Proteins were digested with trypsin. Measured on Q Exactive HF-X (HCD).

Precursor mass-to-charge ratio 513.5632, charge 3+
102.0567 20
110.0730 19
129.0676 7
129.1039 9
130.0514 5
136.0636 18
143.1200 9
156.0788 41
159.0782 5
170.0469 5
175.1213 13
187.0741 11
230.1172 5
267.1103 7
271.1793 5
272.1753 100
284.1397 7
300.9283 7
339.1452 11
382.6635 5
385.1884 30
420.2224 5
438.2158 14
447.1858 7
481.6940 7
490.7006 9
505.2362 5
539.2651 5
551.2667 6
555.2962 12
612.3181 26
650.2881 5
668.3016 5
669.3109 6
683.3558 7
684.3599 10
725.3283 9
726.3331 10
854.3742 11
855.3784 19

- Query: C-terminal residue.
  That is arginine (R).

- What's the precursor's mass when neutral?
  Mass (neutral) 1537.668 Da, computed as (m/z − 1.00728) × 3.

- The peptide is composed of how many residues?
  The peptide is 13 residues long.

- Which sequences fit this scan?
  PWNHDNESATDPR (99%)

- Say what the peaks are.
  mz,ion
272.1753,y2
102.0567,E immonium
110.0730,H immonium
175.1213,y1
490.7006,b8++
481.6940,b8-H2O++
284.1397,b2
447.1858,b7++
382.6635,b6++

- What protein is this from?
  Glycoside hydrolase family 43 protein (KII88_05130, A0AB35FZQ4, Leuconostoc gelidum), residues 270 to 282 (not unique: other genes encoding it, 3).

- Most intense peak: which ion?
  The ion at m/z 272.1753 is y2, corresponding to the last 2 residues (PR), charge 1+.

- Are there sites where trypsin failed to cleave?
  No missed cleavages.